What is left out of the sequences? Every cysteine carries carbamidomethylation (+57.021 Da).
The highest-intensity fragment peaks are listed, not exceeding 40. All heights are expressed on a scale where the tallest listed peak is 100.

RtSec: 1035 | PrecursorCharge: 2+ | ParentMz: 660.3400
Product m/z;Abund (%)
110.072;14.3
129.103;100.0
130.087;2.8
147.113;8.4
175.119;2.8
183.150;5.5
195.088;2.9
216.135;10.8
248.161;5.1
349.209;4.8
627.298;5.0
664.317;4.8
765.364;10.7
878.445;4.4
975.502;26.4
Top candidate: ESKPLTGEQ[+0.9840]TTK
Confidence: high
Modifications: deamidation on Q9 | Calculated monoisotopic mass: 1318.6616 Da | Explained intensity: 83% | Backbone bonds with an ion: 7 of 11 | Taxon: Equus caballus | Measured neutral mass: 1318.665 Da | Order not shown by the fragments: E1-K3, G7-Q9
Ion assignments: 129.103 [y1-H2O]; 130.087 [y1-NH3]; 147.113 [y1]; 248.161 [y2]; 349.209 [y3]; 627.298 [internal-PLTGEQ[+0.9840]]; 664.317 [y6]; 765.364 [y7]; 878.445 [y8]; 975.502 [y9]

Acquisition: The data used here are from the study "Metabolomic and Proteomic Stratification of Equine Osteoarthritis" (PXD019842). Taxonomy: Equus caballus. Synovial fluid treated with hyaluronidase and filtered; native or ProteoMiner-depleted; trypsin (plus Lys-C for depleted) digestion; nanoLC Q Exactive, 60, 90 or 120 min gradients. The sample: material: synovial fluid; extract: native (no depletion). Protease used: trypsin. Tandem mass spectra were obtained on Q Exactive.